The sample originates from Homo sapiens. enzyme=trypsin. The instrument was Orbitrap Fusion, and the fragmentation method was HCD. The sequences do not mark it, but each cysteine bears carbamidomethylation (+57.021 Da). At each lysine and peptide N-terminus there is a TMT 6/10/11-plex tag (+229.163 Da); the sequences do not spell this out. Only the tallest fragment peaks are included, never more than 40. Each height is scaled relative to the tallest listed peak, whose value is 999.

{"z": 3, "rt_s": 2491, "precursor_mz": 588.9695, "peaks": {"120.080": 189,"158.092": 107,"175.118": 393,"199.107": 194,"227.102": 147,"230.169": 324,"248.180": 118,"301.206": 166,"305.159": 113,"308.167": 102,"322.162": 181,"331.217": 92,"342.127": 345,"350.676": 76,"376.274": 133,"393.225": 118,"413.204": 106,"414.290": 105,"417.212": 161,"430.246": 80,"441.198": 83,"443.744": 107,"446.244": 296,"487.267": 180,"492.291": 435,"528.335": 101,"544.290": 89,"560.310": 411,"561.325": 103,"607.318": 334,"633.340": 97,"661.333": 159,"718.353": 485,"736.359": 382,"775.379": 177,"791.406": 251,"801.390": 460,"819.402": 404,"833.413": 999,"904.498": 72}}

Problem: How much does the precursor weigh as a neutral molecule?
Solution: 1763.887 Da, found by subtracting 1.00728 from the m/z and multiplying the difference by 3.

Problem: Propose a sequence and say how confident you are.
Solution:
- TDNTGTLPEDVAFR - 0.99

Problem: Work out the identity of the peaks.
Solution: {"120.080": "Imm-F", "158.092": "y1-NH3", "175.118": "y1", "199.107": "internal-PE-CO", "227.102": "internal-PE", "230.169": "intact tag", "305.159": "y2-NH3", "331.217": "b1", "342.127": "internal-PED", "393.225": "y3", "417.212": "y7^2+", "441.198": "internal-PEDV", "446.244": "b2", "492.291": "y4", "607.318": "y5", "633.340": "a4", "661.333": "b4", "718.353": "b5", "736.359": "y6", "791.406": "a6", "801.390": "b6-H2O", "819.402": "b6", "833.413": "y7"}

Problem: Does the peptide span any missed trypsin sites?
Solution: Zero missed sites.

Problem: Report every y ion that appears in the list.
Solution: y1, y3, y4, y5, y6 and y7.

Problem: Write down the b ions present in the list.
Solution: b1, b2, b4, b5 and b6.

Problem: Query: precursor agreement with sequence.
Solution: A theoretical m/z of 588.9704 puts the error at -1.5 ppm.